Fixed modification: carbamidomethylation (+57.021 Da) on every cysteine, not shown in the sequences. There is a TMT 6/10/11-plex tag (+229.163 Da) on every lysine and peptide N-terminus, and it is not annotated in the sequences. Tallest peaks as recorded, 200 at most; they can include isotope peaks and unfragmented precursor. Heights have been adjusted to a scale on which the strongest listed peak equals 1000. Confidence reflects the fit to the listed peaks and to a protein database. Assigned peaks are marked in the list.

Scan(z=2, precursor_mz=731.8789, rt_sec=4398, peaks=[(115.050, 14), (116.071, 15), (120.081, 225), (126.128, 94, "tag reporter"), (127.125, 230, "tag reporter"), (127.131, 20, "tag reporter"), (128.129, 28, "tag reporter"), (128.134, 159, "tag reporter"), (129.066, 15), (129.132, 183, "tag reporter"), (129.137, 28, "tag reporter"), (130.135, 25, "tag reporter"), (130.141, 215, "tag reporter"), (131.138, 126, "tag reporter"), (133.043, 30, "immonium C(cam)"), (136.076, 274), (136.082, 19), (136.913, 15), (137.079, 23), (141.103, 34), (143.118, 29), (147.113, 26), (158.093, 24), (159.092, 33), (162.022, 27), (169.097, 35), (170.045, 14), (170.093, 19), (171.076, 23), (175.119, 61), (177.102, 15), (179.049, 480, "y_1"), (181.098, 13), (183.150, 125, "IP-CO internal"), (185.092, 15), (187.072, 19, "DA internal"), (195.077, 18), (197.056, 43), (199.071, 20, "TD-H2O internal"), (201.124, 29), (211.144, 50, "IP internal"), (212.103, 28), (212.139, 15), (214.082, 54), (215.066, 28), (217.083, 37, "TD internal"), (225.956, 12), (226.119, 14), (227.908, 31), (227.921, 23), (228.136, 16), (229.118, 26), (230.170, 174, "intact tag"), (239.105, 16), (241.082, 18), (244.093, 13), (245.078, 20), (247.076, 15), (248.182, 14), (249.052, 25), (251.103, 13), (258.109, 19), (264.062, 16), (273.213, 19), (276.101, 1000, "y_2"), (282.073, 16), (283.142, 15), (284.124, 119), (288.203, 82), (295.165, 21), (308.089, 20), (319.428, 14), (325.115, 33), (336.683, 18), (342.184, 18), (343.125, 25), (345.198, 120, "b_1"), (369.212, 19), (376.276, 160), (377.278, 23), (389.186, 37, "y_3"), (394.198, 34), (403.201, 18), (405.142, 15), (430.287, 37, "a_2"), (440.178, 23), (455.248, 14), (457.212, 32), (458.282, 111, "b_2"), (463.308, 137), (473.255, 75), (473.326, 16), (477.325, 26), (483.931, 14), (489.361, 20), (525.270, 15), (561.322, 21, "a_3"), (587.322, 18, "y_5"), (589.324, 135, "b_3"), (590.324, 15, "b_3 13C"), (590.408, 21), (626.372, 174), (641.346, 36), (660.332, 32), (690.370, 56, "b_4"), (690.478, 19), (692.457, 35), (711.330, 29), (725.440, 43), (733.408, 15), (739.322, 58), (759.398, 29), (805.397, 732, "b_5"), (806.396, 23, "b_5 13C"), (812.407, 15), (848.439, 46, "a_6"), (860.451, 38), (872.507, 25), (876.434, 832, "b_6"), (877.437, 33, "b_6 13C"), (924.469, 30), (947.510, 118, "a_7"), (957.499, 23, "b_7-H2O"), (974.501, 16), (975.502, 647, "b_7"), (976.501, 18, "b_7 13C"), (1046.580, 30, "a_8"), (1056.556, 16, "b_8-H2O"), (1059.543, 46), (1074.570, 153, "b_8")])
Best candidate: DIMTDAVVIPC
Confidence: 99%
Modified residues: only the fixed ones | Elemental formula: C60[13C]4H108N13[15N]O20S2 | Matched intensity: 66% | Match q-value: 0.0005 | From protein: E3 ubiquitin-protein ligase RBBP6 (RBBP6, Q7Z6E9) | Location: 264-274 | Species: Homo sapiens | Observed mass: 1461.743 Da | Cleavage: one end was not made by the enzyme

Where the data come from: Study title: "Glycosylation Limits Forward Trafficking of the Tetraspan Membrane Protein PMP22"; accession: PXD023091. The origin of the sample is Homo sapiens. Sample details: strain: HEK293; material: cell lysate; treatment: anti-myc co-immunoprecipitation (PMP22 bait); extract: anti-myc immunoprecipitate; method: TMT 6-plex, MudPIT LC-MS/MS. For digestion, trypsin was used. Ion dissociation was performed by HCD.